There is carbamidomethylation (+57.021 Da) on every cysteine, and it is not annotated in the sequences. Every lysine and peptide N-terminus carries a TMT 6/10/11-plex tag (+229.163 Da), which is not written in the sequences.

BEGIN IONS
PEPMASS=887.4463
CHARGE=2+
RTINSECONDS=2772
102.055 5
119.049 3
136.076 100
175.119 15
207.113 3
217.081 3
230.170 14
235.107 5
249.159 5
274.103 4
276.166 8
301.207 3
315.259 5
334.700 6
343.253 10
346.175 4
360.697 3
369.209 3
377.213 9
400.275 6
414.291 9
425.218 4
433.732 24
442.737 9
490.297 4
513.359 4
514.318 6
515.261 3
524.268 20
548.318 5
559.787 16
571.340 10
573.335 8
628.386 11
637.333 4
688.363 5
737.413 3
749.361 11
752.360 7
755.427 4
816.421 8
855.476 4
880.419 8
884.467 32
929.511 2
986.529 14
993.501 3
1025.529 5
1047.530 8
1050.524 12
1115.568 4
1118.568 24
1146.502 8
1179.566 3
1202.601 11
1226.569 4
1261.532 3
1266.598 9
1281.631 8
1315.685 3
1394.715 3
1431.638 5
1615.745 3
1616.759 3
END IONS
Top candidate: LAVDCGYW(+31.99)PLYR (very likely)
PTMs: dioxidation on W8
Molecular formula: C79[13C]4H121N18[15N]O22S
Monoisotopic mass: 1772.8759 Da
Explained intensity: 36%
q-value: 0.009
From protein: Pyruvate:ferredoxin oxidoreductase (nifJ, A0ABX6NC80)
Residues: 1093-1104
Taxon: Oceanidesulfovibrio marinus
Residues whose order the peaks leave open: C5-W8, P9-Y11
Marked peaks: 136.076 -> immonium Y | 175.119 -> y1 | 230.170 -> intact tag | 315.259 -> a1 | 343.253 -> b1 | 414.291 -> b2 | 513.359 -> b3 | 548.318 -> y4 | 628.386 -> b4 | 749.361 -> y5-17 | 1146.502 -> y8 | 1226.569 -> b8 | 1261.532 -> y9 | 1431.638 -> y11

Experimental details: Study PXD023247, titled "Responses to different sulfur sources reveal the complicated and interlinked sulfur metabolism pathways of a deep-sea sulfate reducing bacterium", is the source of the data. The sample material stems from Oceanidesulfovibrio marinus. Conditions of this sample: run type: fraction series; strain: CS1; material: cells. enzyme=trypsin. Spectra were acquired by HCD fragmentation; the instrument was Q Exactive Plus.